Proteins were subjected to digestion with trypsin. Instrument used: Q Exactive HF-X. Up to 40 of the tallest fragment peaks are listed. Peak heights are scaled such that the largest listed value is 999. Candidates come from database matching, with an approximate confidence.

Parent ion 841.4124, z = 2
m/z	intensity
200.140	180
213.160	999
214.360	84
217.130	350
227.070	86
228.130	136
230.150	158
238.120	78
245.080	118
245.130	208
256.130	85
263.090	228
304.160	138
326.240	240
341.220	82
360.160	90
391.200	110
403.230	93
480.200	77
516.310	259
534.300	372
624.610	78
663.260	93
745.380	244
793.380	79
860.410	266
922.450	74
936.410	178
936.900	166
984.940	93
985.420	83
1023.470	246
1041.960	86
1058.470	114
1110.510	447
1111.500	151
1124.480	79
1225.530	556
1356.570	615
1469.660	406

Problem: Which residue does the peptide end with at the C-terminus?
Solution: R, arginine.

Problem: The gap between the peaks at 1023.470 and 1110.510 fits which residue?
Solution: Gap: 87.040 | Match: serine (S) | Residue mass: 87.032

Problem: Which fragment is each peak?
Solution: b2 (213.160); internal IM (245.130); y2 (304.160); b3 (326.240); internal IMD (360.160); y3 (403.230); y4 (516.310); y6 (745.380); y7 (860.410); y8 (1023.470); y9 (1110.510); y10 (1225.530); y11 (1356.570); y12 (1469.660)

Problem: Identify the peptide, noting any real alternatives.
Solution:
1. IVIMDSYDNDLVER (99%)

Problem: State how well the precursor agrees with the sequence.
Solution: Theoretical m/z 841.4087; mass error +4.4 ppm.

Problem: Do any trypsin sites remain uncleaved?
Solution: None were missed.

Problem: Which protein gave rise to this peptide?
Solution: Long-chain-fatty-acid--CoA ligase 1 (Acsl1, P18163), residues 225 to 238.